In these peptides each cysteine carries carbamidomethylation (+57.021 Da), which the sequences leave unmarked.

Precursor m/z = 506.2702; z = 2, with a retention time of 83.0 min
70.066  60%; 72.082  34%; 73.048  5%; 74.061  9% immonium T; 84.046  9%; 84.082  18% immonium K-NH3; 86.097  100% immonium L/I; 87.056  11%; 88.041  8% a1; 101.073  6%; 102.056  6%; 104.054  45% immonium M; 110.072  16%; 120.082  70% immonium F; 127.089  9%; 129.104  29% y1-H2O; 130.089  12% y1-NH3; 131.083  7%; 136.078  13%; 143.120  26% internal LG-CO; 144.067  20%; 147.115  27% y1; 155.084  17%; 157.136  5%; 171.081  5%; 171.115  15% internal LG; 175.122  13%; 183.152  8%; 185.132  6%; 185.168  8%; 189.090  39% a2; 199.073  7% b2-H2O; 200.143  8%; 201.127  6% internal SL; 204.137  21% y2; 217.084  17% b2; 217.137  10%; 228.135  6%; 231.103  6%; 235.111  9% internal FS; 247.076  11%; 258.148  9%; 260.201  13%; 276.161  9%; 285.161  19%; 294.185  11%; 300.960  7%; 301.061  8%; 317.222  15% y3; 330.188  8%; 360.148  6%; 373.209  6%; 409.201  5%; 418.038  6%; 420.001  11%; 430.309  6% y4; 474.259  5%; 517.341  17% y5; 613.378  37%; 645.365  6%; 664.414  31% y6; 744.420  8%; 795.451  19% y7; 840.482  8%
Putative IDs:
  DTMFSLLGK (0.99)
PTMs: none | Calculated mass: 1010.5107 Da | Intensity explained: 53% | Protein: Thiopurine S-methyltransferase (TPMT, P51580) | Location: 168-176 | Measured neutral mass: 1010.526 Da | Specificity: one end was not made by the enzyme

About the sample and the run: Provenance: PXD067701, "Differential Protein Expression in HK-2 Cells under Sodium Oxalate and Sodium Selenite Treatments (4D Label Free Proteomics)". The sample originates from Homo sapiens. Recorded for this sample: strain: HK-2; material: cells. The peptides result from digestion with trypsin. MS/MS on Q Exactive, fragmentation by HCD.